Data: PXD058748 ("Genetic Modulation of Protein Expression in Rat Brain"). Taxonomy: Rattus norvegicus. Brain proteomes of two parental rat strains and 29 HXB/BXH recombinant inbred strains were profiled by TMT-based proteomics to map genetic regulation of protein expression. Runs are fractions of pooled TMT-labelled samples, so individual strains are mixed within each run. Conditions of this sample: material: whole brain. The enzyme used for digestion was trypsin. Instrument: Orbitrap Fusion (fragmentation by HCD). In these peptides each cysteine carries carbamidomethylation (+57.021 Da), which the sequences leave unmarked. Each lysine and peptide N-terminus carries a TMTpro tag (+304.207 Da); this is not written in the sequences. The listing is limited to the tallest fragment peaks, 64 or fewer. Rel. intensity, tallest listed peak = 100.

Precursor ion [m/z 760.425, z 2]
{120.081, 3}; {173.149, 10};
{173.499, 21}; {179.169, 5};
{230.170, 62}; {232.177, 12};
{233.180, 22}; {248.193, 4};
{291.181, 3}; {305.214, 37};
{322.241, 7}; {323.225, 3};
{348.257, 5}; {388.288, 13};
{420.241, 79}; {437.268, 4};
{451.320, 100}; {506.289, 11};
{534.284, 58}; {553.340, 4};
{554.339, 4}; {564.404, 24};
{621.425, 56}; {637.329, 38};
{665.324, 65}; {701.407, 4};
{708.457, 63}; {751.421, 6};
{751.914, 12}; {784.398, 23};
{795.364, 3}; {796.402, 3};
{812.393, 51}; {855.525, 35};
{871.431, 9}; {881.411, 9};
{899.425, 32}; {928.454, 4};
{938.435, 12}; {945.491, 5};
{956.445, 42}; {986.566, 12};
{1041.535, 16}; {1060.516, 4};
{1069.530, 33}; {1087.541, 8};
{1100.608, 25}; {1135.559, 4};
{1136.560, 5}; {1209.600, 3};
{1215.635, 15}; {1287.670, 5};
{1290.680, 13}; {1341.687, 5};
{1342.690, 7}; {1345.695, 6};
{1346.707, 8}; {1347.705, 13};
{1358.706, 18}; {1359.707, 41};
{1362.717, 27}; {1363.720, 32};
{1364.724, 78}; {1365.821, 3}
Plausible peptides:
#1 DNMFSGLK 99%
PTMs: only the fixed ones | Intensity explained: 64% | Taxon: Rattus norvegicus
Annotated peaks:
  120.081 imm(F)
  305.214 cleaved tag
  420.241 b1
  451.320 y1
  506.289 a2
  534.284 b2
  564.404 y2
  621.425 y3
  637.329 a3
  665.324 b3
  708.457 y4
  751.421 parent-H2O++
  751.914 parent-NH3++
  784.398 a4
  795.364 b4-NH3
  812.393 b4
  855.525 y5
  871.431 a5
  881.411 b5-H2O
  899.425 b5
  928.454 a6
  938.435 b6-H2O
  956.445 b6
  986.566 y6
  1041.535 a7
  1069.530 b7
  1100.608 y7